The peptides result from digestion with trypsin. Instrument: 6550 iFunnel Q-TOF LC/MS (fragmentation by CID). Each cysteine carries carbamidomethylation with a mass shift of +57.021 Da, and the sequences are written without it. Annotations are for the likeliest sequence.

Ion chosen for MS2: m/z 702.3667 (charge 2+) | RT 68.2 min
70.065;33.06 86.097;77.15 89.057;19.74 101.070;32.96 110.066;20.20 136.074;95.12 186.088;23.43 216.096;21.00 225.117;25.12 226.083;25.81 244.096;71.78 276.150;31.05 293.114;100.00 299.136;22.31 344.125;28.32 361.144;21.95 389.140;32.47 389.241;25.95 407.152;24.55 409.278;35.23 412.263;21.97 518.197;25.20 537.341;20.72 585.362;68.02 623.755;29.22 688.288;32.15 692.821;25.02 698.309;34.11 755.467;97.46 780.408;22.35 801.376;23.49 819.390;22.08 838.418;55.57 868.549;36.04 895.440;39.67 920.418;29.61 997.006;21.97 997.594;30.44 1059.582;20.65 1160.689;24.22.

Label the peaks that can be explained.
70.065 immonium P | 86.097 immonium L/I | 136.074 immonium Y | 216.096 a2 | 226.083 b2-H2O | 244.096 b2 | 293.114 internal-YE | 389.241 y3 | 407.152 b3 | 585.362 y5 | 688.288 b6-H2O | 755.467 y7 | 801.376 b7-H2O | 819.390 b7 | 868.549 y8 | 997.594 y9

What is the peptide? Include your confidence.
{"ENYELGLPVIEK": 0.90}

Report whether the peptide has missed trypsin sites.
No missed cleavages.

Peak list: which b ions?
b2, b3 and b7.

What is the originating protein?
Caffeoyl-CoA O-methyltransferase (L484_027504, W9S8U4, Morus notabilis), residues 115 to 126.

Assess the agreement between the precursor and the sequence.
The error is -11.1 ppm, given a calculated m/z of 702.3745.